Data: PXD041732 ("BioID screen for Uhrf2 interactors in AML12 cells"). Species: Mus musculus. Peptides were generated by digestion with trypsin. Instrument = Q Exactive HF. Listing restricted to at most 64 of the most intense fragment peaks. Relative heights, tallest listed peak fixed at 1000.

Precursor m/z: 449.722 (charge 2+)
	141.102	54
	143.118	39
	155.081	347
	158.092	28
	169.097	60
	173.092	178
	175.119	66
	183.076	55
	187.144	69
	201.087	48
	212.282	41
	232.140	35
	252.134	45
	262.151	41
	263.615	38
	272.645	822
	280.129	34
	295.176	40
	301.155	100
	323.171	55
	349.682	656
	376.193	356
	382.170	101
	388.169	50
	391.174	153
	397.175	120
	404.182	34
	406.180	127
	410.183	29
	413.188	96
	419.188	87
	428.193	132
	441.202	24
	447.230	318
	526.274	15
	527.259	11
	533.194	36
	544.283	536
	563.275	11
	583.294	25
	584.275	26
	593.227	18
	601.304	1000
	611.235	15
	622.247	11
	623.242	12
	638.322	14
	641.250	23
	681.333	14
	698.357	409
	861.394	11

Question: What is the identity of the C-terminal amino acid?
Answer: Arginine, written R.

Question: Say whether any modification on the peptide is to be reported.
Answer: Negative.

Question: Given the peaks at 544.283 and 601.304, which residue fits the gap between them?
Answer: Between the peaks lies a gap of 57.021, matching glycine (G), for which the residue mass is 57.021.

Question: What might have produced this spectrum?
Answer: EAPGPAGSGR
ID confidence: 99%

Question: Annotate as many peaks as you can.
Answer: 601.304 [y7] | 272.645 [y6²⁺] | 349.682 [y8²⁺] | 544.283 [y6] | 698.357 [y8] | 376.193 [y4] | 155.081 [int. PG] | 447.230 [y5] | 173.092 [a2] | 301.155 [y7²⁺] | 175.119 [y1] | 169.097 [int. AP] | 323.171 [int. APGP] | 183.076 [b2-H2O] | 141.102 [int. AP-CO] | 201.087 [b2] | 252.134 [int. PGP] | 232.140 [y2] | 280.129 [b3-H2O] | 158.092 [y1-NH3] | 584.275 [y7-NH3] | 583.294 [y7-H2O] | 526.274 [y6-H2O] | 681.333 [y8-NH3] | 527.259 [y6-NH3]

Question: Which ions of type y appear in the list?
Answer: y1, y2, y4, y5, y6, y7 and y8.

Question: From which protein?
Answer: Telomerase RNA component interacting RNase (Trir, Q9D735), residues 14 to 23.

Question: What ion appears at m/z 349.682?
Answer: m/z 349.682 = y8²⁺; the last 8 residues (PGPAGSGR), charge 2+.